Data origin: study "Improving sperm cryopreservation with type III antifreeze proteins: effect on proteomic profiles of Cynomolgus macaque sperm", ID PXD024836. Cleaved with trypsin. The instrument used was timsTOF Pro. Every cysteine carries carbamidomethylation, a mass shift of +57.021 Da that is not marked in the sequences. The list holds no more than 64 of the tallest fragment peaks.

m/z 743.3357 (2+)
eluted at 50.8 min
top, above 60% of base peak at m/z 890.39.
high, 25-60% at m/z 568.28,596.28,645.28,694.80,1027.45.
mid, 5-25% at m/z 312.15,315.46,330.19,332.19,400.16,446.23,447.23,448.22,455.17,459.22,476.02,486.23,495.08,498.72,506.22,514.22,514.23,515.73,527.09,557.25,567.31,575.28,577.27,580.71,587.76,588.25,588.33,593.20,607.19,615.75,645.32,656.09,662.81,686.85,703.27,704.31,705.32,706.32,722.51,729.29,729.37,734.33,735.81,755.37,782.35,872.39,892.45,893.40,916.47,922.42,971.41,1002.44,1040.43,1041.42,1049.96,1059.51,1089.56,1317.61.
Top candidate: PVDFHWEEPSSR
Assignment confidence: almost certain
Modified residues: none; Calculated monoisotopic mass: 1484.6684 Da; Precursor error: -7.8 ppm; Cleavages seen: 8 of 11; Precursor neutral mass: 1484.657 Da; Cleavage: one end was not made by the enzyme; Order not shown by the fragments: P9-R12
Assigned peaks:
| m/z | ion |
|---|---|
| 312.15 | b(3) |
| 400.16 | DFH internal |
| 446.23 | y(4) |
| 459.22 | b(4) |
| 514.23 | y(8)^2 |
| 557.25 | y(5)-18 |
| 568.28 | a(5) |
| 575.28 | y(5) |
| 587.76 | y(9)^2 |
| 596.28 | b(5) |
| 645.28 | y(10)^2 |
| 694.80 | y(11)^2 |
| 704.31 | y(6) |
| 734.33 | parent-18^2 |
| 782.35 | b(6) |
| 872.39 | y(7)-18 |
| 890.39 | y(7) |
| 1027.45 | y(8) |
| 1040.43 | b(8) |